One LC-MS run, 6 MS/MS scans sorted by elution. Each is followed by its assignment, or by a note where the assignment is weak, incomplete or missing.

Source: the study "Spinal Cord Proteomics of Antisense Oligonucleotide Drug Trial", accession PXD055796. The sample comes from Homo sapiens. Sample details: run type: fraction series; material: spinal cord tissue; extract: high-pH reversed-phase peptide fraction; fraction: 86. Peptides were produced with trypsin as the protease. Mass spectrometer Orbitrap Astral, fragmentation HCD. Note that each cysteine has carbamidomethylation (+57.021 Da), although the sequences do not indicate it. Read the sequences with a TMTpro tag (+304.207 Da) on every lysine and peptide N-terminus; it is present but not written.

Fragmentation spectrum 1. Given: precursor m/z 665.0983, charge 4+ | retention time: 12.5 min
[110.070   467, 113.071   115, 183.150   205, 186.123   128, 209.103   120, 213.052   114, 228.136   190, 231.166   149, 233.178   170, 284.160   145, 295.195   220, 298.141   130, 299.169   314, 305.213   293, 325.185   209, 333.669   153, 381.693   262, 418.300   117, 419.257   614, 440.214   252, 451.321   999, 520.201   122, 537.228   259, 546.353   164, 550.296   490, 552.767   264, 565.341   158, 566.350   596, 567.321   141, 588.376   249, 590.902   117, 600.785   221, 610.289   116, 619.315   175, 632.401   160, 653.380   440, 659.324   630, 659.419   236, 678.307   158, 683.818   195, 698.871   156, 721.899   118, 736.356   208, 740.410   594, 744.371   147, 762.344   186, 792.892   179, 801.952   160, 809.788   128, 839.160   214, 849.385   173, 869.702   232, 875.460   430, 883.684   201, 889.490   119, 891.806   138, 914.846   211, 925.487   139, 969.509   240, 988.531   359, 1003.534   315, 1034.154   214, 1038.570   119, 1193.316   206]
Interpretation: NMDPLNDNVTSLLNASSDK with an M+1 precursor
Certainty: firm
Modifications: only the fixed ones
Fragment assignments:
[110.070   467 "unknown", 113.071   115 "unknown", 183.150   205 "unknown", 186.123   128 "unknown", 209.103   120 "unknown", 213.052   114 "unknown", 228.136   190 "unknown", 231.166   149 "unknown", 233.178   170 "unknown", 284.160   145 "unknown", 295.195   220 "unknown", 298.141   130 "unknown", 299.169   314 "int. LNA", 305.213   293 "intact tag", 325.185   209 "int. PLN", 333.669   153 "unknown", 381.693   262 "unknown", 418.300   117 "unknown", 419.257   614 "b1", 440.214   252 "int. DPLN", 451.321   999 "y1", 520.201   122 "unknown", 537.228   259 "unknown", 546.353   164 "unknown", 550.296   490 "b2", 552.767   264 "unknown", 565.341   158 "unknown", 566.350   596 "y2", 567.321   141 "y8-H2O^2", 588.376   249 "unknown", 590.902   117 "unknown", 600.785   221 "unknown", 610.289   116 "unknown", 619.315   175 "unknown", 632.401   160 "unknown", 653.380   440 "y3", 659.324   630 "unknown", 659.419   236 "unknown", 678.307   158 "unknown", 683.818   195 "unknown", 698.871   156 "unknown", 721.899   118 "unknown", 736.356   208 "unknown", 740.410   594 "y4", 744.371   147 "b4-H2O", 762.344   186 "unknown", 792.892   179 "unknown", 801.952   160 "unknown", 809.788   128 "unknown", 839.160   214 "unknown", 849.385   173 "unknown", 869.702   232 "unknown", 875.460   430 "b5", 883.684   201 "unknown", 889.490   119 "unknown", 891.806   138 "unknown", 914.846   211 "unknown", 925.487   139 "y6", 969.509   240 "unknown", 988.531   359 "unknown", 1003.534   315 "unknown", 1034.154   214 "unknown", 1038.570   119 "y7", 1193.316   206 "unknown"]

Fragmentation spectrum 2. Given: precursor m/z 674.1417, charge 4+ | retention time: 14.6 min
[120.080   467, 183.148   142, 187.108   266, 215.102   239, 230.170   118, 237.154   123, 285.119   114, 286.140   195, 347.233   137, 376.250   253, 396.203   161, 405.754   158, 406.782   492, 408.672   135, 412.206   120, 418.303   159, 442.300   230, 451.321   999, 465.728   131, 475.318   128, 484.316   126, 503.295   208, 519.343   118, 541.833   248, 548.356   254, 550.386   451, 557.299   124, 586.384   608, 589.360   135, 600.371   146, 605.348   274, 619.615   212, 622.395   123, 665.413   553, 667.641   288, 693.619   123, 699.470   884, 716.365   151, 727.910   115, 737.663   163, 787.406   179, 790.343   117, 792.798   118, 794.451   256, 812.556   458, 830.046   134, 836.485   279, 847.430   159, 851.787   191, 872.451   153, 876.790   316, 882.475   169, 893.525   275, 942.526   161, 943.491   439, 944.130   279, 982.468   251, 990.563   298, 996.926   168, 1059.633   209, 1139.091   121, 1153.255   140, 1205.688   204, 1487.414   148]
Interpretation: APILIATDVASRGLDVEDVK with an M+3 precursor
Certainty: good
Modifications: only the fixed ones
Fragment assignments:
[120.080   467 "unknown", 183.148   142 "unknown", 187.108   266 "unknown", 215.102   239 "unknown", 230.170   118 "unknown", 237.154   123 "unknown", 285.119   114 "unknown", 286.140   195 "int. DVA", 347.233   137 "unknown", 376.250   253 "b1", 396.203   161 "unknown", 405.754   158 "unknown", 406.782   492 "unknown", 408.672   135 "unknown", 412.206   120 "unknown", 418.303   159 "unknown", 442.300   230 "unknown", 451.321   999 "y1", 465.728   131 "unknown", 475.318   128 "unknown", 484.316   126 "unknown", 503.295   208 "unknown", 519.343   118 "unknown", 541.833   248 "unknown", 548.356   254 "unknown", 550.386   451 "y2", 557.299   124 "unknown", 586.384   608 "b3", 589.360   135 "unknown", 600.371   146 "unknown", 605.348   274 "unknown", 619.615   212 "unknown", 622.395   123 "unknown", 665.413   553 "y3", 667.641   288 "unknown", 693.619   123 "unknown", 699.470   884 "b4", 716.365   151 "unknown", 727.910   115 "unknown", 737.663   163 "unknown", 787.406   179 "unknown", 790.343   117 "unknown", 792.798   118 "unknown", 794.451   256 "y4", 812.556   458 "b5", 830.046   134 "unknown", 836.485   279 "unknown", 847.430   159 "unknown", 851.787   191 "unknown", 872.451   153 "unknown", 876.790   316 "unknown", 882.475   169 "unknown", 893.525   275 "y5", 942.526   161 "unknown", 943.491   439 "unknown", 944.130   279 "unknown", 982.468   251 "unknown", 990.563   298 "unknown", 996.926   168 "unknown", 1059.633   209 "unknown", 1139.091   121 "unknown", 1153.255   140 "unknown", 1205.688   204 "unknown", 1487.414   148 "unknown"]

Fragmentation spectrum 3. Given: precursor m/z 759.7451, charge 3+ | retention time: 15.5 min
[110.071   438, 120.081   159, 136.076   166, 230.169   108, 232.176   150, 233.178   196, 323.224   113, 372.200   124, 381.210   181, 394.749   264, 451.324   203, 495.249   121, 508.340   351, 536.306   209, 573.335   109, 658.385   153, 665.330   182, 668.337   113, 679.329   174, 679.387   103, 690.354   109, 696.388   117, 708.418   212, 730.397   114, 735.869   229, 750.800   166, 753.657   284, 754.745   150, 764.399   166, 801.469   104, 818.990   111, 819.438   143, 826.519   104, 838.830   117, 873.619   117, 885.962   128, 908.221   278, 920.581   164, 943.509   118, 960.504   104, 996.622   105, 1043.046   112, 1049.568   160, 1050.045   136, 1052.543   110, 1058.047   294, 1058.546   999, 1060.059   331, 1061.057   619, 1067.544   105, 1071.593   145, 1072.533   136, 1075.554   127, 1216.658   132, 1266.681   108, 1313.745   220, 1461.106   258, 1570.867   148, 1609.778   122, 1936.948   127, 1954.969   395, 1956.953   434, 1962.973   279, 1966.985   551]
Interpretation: SEWGSLLEELVAEGK, carrying a sodium ion in place of a proton (+21.982 Da) at an undetermined site
Certainty: good
Fragment assignments:
[110.071   438 "unknown", 120.081   159 "unknown", 136.076   166 "unknown", 230.169   108 "unknown", 232.176   150 "unknown", 233.178   196 "unknown", 323.224   113 "unknown", 372.200   124 "unknown", 381.210   181 "unknown", 394.749   264 "unknown", 451.324   203 "y1", 495.249   121 "unknown", 508.340   351 "y2", 536.306   209 "y7^2", 573.335   109 "unknown", 658.385   153 "unknown", 665.330   182 "unknown", 668.337   113 "unknown", 679.329   174 "unknown", 679.387   103 "a3", 690.354   109 "unknown", 696.388   117 "unknown", 708.418   212 "y4", 730.397   114 "unknown", 735.869   229 "unknown", 750.800   166 "unknown", 753.657   284 "unknown", 754.745   150 "unknown", 764.399   166 "b4", 801.469   104 "unknown", 818.990   111 "unknown", 819.438   143 "unknown", 826.519   104 "unknown", 838.830   117 "unknown", 873.619   117 "unknown", 885.962   128 "unknown", 908.221   278 "unknown", 920.581   164 "y6", 943.509   118 "y14^2", 960.504   104 "unknown", 996.622   105 "unknown", 1043.046   112 "unknown", 1049.568   160 "unknown", 1050.045   136 "unknown", 1052.543   110 "unknown", 1058.047   294 "unknown", 1058.546   999 "unknown", 1060.059   331 "unknown", 1061.057   619 "unknown", 1067.544   105 "unknown", 1071.593   145 "y7", 1072.533   136 "unknown", 1075.554   127 "unknown", 1216.658   132 "unknown", 1266.681   108 "unknown", 1313.745   220 "y9", 1461.106   258 "unknown", 1570.867   148 "y12", 1609.778   122 "unknown", 1936.948   127 "unknown", 1954.969   395 "unknown", 1956.953   434 "unknown", 1962.973   279 "unknown", 1966.985   551 "unknown"]

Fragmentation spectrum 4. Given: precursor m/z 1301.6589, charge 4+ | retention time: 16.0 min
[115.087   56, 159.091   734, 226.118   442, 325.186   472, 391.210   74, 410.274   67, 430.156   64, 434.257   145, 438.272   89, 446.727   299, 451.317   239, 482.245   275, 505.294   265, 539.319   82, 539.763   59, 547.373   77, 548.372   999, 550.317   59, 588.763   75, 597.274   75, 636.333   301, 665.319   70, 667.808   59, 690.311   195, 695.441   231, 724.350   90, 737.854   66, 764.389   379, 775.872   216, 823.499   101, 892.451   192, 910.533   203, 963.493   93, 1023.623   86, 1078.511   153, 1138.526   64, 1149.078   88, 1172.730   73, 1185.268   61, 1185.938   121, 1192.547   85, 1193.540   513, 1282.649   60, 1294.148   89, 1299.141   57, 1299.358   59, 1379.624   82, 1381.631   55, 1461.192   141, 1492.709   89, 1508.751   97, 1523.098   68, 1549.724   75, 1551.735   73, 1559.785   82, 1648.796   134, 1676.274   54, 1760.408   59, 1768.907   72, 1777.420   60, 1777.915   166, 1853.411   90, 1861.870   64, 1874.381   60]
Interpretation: EAMQQADDWLGVPQVITPEEIIHPDVDEHSVMTYLSQFPK with an M+2 precursor
Certainty: good
Modifications: only the fixed ones
Fragment assignments:
[115.087   56 "unknown", 159.091   734 "imm. W", 226.118   442 "int. PQ", 325.186   472 "int. VPQ", 391.210   74 "unknown", 410.274   67 "unknown", 430.156   64 "int. QADD", 434.257   145 "b1", 438.272   89 "int. PQVI", 446.727   299 "unknown", 451.317   239 "y1", 482.245   275 "unknown", 505.294   265 "b2", 539.319   82 "int. PQVIT", 539.763   59 "unknown", 547.373   77 "unknown", 548.372   999 "y2", 550.317   59 "unknown", 588.763   75 "unknown", 597.274   75 "unknown", 636.333   301 "b3", 665.319   70 "unknown", 667.808   59 "unknown", 690.311   195 "unknown", 695.441   231 "y3", 724.350   90 "unknown", 737.854   66 "unknown", 764.389   379 "b4", 775.872   216 "unknown", 823.499   101 "y4", 892.451   192 "b5", 910.533   203 "y5", 963.493   93 "b6", 1023.623   86 "y6", 1078.511   153 "b7", 1138.526   64 "unknown", 1149.078   88 "y17^2", 1172.730   73 "unknown", 1185.268   61 "y28^3", 1185.938   121 "unknown", 1192.547   85 "unknown", 1193.540   513 "b8", 1282.649   60 "unknown", 1294.148   89 "unknown", 1299.141   57 "unknown", 1299.358   59 "unknown", 1379.624   82 "b9", 1381.631   55 "unknown", 1461.192   141 "unknown", 1492.709   89 "b10", 1508.751   97 "unknown", 1523.098   68 "unknown", 1549.724   75 "b11", 1551.735   73 "unknown", 1559.785   82 "unknown", 1648.796   134 "b12", 1676.274   54 "unknown", 1760.408   59 "unknown", 1768.907   72 "y28-NH3^2", 1777.420   60 "y28^2", 1777.915   166 "y28^2 13C", 1853.411   90 "unknown", 1861.870   64 "unknown", 1874.381   60 "unknown"]

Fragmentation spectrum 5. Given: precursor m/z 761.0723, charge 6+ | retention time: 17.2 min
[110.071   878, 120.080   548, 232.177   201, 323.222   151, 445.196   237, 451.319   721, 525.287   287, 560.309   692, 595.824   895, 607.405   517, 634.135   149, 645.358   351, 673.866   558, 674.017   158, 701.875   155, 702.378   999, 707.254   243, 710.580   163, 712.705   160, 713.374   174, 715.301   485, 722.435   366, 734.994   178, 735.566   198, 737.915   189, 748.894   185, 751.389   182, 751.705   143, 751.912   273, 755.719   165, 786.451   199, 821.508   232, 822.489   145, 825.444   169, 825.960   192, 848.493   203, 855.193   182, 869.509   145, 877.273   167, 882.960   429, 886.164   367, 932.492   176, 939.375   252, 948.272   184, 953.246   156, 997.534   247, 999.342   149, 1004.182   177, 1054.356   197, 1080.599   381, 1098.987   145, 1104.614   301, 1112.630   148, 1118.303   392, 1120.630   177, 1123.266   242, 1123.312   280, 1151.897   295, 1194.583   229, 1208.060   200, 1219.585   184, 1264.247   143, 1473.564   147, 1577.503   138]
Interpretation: RGTGGVDTAAVGGVFDVSNADRLGFSEVELVQMVVDGVK with an M+2 precursor
Certainty: fair
Runners-up: RGTGGVDTAAVGGVFDVSN[Deamidated]ADRLGFSEVELVQMVVDGVK with an M+1 precursor (speculative)
A deamidated peptide is hard to tell from a heavier isotope of the unmodified one.
Fragment assignments, taking the likeliest candidate:
[110.071   878 "unknown", 120.080   548 "imm. F", 232.177   201 "unknown", 323.222   151 "unknown", 445.196   237 "unknown", 451.319   721 "y1", 525.287   287 "unknown", 560.309   692 "b9^2", 595.824   895 "b10^2", 607.405   517 "y3", 634.135   149 "unknown", 645.358   351 "b11^2", 673.866   558 "b12^2", 674.017   158 "unknown", 701.875   155 "unknown", 702.378   999 "b13^2", 707.254   243 "unknown", 710.580   163 "unknown", 712.705   160 "unknown", 713.374   174 "unknown", 715.301   485 "unknown", 722.435   366 "y4", 734.994   178 "unknown", 735.566   198 "unknown", 737.915   189 "unknown", 748.894   185 "unknown", 751.389   182 "unknown", 751.705   143 "unknown", 751.912   273 "b14^2", 755.719   165 "unknown", 786.451   199 "unknown", 821.508   232 "y5", 822.489   145 "unknown", 825.444   169 "b15^2", 825.960   192 "unknown", 848.493   203 "unknown", 855.193   182 "unknown", 869.509   145 "unknown", 877.273   167 "unknown", 882.960   429 "b16^2", 886.164   367 "unknown", 932.492   176 "b17^2", 939.375   252 "unknown", 948.272   184 "unknown", 953.246   156 "unknown", 997.534   247 "unknown", 999.342   149 "unknown", 1004.182   177 "unknown", 1054.356   197 "unknown", 1080.599   381 "unknown", 1098.987   145 "unknown", 1104.614   301 "unknown", 1112.630   148 "unknown", 1118.303   392 "unknown", 1120.630   177 "unknown", 1123.266   242 "unknown", 1123.312   280 "unknown", 1151.897   295 "unknown", 1194.583   229 "unknown", 1208.060   200 "unknown", 1219.585   184 "unknown", 1264.247   143 "unknown", 1473.564   147 "unknown", 1577.503   138 "unknown"]

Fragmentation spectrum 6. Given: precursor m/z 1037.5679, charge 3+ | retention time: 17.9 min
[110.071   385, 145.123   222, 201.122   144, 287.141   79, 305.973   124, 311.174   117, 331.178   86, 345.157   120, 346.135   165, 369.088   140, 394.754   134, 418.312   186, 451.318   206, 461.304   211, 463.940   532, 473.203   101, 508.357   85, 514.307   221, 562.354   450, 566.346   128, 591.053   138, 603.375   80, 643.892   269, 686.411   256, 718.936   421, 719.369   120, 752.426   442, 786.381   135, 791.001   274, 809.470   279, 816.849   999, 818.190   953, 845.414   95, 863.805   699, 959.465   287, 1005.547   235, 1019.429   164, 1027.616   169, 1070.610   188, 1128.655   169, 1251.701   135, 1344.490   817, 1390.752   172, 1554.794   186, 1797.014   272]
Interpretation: GVPQIEVTFDIDAN[Deamidated]GILNVTAADK with an M+1 precursor
Certainty: good
Modifications: deamidation on N14
Fragment assignments:
[110.071   385 "unknown", 145.123   222 "unknown", 201.122   144 "unknown", 287.141   79 "unknown", 305.973   124 "unknown", 311.174   117 "unknown", 331.178   86 "unknown", 345.157   120 "unknown", 346.135   165 "unknown", 369.088   140 "unknown", 394.754   134 "unknown", 418.312   186 "unknown", 451.318   206 "y1", 461.304   211 "b2", 463.940   532 "unknown", 473.203   101 "unknown", 508.357   85 "unknown", 514.307   221 "unknown", 562.354   450 "unknown", 566.346   128 "y2", 591.053   138 "unknown", 603.375   80 "unknown", 643.892   269 "unknown", 686.411   256 "b4", 718.936   421 "unknown", 719.369   120 "unknown", 752.426   442 "unknown", 786.381   135 "unknown", 791.001   274 "unknown", 809.470   279 "y5", 816.849   999 "unknown", 818.190   953 "unknown", 845.414   95 "unknown", 863.805   699 "unknown", 959.465   287 "unknown", 1005.547   235 "y7-NH3", 1019.429   164 "unknown", 1027.616   169 "b7", 1070.610   188 "unknown", 1128.655   169 "b8", 1251.701   135 "unknown", 1344.490   817 "unknown", 1390.752   172 "b10", 1554.794   186 "unknown", 1797.014   272 "unknown"]